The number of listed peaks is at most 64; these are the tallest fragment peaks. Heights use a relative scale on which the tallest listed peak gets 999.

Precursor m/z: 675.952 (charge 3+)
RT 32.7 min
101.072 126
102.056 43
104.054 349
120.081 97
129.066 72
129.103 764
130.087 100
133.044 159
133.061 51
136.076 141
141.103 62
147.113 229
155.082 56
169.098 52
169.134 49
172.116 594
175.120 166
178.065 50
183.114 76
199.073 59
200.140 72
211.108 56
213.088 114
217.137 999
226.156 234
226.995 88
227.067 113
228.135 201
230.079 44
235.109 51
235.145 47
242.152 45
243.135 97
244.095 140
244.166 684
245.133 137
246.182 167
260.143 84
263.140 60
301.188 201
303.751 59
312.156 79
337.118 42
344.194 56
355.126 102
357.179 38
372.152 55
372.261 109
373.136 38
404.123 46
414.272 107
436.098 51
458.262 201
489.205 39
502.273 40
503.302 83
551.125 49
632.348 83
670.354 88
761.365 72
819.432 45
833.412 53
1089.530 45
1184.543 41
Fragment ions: y1 +K (147.113), y2 +P (244.166), y3 +K (372.261), y4 +M (503.302), y5 +E (632.348), y9 (1089.530), b2 +MI (245.133), b4 +ED (489.205), y1-H2O (129.103), y1-NH3 (130.087), y2-H2O (226.156), a2 (217.137), int. EDQ-H2O (355.126), int. NIE (357.179), int. EDQ (373.136), int. DQC(+57.02) (404.123), int. C(+57.02)C(+57.02)D (436.098), int. IEMK (502.273), int. C(+57.02)C(+57.02)DD (551.125), immonium Q (101.072), immonium E (102.056), immonium M (104.054), immonium C(cam) (133.044)
Sequences that fit: {"MIEDQC(+57.02)C(+57.02)DDNIEMKPK": 0.99}
Modifications: carbamidomethylation on C6 and carbamidomethylation on C7 | Chemical formula: C80H132N22O31S4 | Explained intensity: 53% | Bond coverage: 8 of 15 | From protein: Proteasome subunit beta type-4 (Prosbeta7, Q9VNA5) | Taxon: Drosophila melanogaster | Measured neutral mass: 2024.834 Da | Order taken from the database: M1-I2, E3-D4, Q5-C7, D8-I11

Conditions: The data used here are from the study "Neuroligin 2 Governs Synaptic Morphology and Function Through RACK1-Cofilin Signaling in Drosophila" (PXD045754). The analysed material came from Drosophila melanogaster. Conditions of this sample: extract: affinity pull-down. Proteins were digested with trypsin. Instrument and fragmentation method: Q Exactive, HCD.